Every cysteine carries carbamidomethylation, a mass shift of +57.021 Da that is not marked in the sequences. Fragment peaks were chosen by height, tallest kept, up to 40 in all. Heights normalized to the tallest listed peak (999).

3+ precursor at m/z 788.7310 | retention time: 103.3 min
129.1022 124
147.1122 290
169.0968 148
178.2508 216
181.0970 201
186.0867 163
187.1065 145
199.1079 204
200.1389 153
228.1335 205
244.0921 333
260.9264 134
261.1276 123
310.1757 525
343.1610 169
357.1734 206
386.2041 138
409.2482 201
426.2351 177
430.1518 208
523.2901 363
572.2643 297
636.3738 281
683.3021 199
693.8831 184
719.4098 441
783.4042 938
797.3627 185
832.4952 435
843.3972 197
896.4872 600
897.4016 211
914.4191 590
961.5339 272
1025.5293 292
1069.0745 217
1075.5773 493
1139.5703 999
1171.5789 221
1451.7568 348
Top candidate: VDQGESLNAPTLNEIM[Oxidation]LNVYK
Conf.: 99%
Alternatives: none
Mods: oxidation on M16 | Elemental formula: C102H166N26O36S | Precursor mass error: +1.4 ppm | Cleavages seen: 11 of 20 | Residues whose order the peaks leave open: V1-Q3, G4-A9, P10-L12
Fragment ions: 129.1022 y1-H2O, 147.1122 y1, 169.0968 internal AP, 181.0970 internal PT-H2O, 186.0867 internal QG, 187.1065 a2, 199.1079 internal PT, 200.1389 internal LN-CO, 228.1335 internal LN, 244.0921 internal DQ, 261.1276 internal IM[Oxidation], 310.1757 y2, 343.1610 b3, 357.1734 internal LNE, 386.2041 internal SLNA, 409.2482 y3, 426.2351 internal PTLN, 523.2901 y4, 636.3738 y5, 719.4098 y6-CH4SO, 783.4042 y6, 832.4952 y7-CH4SO, 896.4872 y7, 897.4016 b9-NH3, 914.4191 b9, 961.5339 y8-CH4SO, 1025.5293 y8, 1075.5773 y9-CH4SO, 1139.5703 y9

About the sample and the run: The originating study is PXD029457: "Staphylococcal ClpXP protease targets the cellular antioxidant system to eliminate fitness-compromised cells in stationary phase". Taxonomy: Staphylococcus aureus. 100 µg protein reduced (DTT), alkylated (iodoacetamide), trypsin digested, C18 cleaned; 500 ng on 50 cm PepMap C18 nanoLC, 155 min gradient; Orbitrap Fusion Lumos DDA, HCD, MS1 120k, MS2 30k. Proteins were cut into peptides with trypsin. Mass spectrometer used: Orbitrap Fusion Lumos.